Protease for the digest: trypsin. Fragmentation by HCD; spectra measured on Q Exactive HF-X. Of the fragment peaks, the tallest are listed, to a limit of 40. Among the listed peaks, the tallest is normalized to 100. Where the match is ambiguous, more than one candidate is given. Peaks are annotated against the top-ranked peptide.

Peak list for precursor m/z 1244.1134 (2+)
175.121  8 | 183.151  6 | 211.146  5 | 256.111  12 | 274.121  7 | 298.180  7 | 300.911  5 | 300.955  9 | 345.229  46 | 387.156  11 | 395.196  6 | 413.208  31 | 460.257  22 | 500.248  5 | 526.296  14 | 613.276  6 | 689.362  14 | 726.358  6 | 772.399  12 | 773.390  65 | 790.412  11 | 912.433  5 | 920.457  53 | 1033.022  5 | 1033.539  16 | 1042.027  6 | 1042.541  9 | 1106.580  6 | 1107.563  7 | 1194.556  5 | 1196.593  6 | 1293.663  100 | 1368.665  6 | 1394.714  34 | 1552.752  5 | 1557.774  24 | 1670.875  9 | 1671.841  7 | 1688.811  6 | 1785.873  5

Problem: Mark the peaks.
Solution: 175.12 (y1 +R); 345.23 (y3 +GL); 460.26 (y4 +N(+0.98)); 773.39 (y7 +PSE); 920.46 (y8 +F); 1033.54 (y9 +I); 1196.59 (y10 +Y); 1293.66 (y11 +P); 1394.71 (y12 +T); 1557.77 (y13 +Y); 1670.88 (y14 +L); 1785.87 (y15 +D); 1042.03 (y18++ +PLS); 1107.56 (y19++ +M); 274.12 (b2 +WS); 1194.56 (b10); 1033.02 (y18-H2O++); 256.11 (b2-H2O); 387.16 (b3-H2O); 912.43 (b8-H2O); 183.15 (int. PL-CO); 211.15 (int. PL); 298.18 (int. PLS); 413.21 (int. PLSD); 526.30 (int. PLSDL); 689.36 (int. PLSDLY)

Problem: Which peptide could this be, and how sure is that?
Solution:
- WSMPLSDLYTPYIFPSEN(+0.98)GLR (0.99)